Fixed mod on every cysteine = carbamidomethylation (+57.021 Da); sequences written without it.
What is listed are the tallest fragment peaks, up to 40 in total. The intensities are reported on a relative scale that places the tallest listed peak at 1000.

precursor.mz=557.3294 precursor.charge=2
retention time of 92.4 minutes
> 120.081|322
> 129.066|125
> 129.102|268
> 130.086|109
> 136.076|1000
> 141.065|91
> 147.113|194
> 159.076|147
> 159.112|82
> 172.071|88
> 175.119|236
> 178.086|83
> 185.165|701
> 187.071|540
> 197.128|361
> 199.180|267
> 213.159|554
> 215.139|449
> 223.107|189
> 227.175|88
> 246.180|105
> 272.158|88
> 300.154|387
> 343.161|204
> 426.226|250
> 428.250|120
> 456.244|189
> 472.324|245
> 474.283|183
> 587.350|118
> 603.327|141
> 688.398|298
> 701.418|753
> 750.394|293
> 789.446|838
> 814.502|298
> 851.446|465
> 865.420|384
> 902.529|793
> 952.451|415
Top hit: GELIGGLDIVK [0.99]
Calculated monoisotopic mass: 1112.6441 Da
Precursor error: +0.1 ppm
Explained intensity: 25%
Bond coverage: 5 of 10
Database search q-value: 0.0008
Organism: Tenebrio molitor
Measured neutral mass: 1112.644 Da
Labelled peaks: 129.102 (y1-H2O+); 130.086 (y1-NH3+); 147.113 (y1+); 159.076 (a2+); 187.071 (b2+); 246.180 (y2+); 272.158 (a3+); 300.154 (b3+); 343.161 (internal GGLD); 701.418 (y7+); 814.502 (y8+)
Probable co-eluting peptide: VLITTDLLAR (2+), giving 175.119 (y1+); 213.159 (b2+); 472.324 (y4+); 587.350 (y5+); 688.398 (y6+); 789.446 (y7+); 902.529 (y8+)

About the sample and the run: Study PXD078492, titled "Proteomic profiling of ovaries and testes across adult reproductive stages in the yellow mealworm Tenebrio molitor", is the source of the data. Sample organism: Tenebrio molitor. Gonad proteins digested to peptides; EASY-nLC 1200 with C18 trap and 15 cm analytical column, 120-min gradient, Q Exactive HF, data-dependent acquisition. The sample: material: ovary; time: 1 days post-eclosion. Enzymatic digestion was performed using trypsin. Mass spectrometer: Q Exactive HF. Fragmentation method: HCD.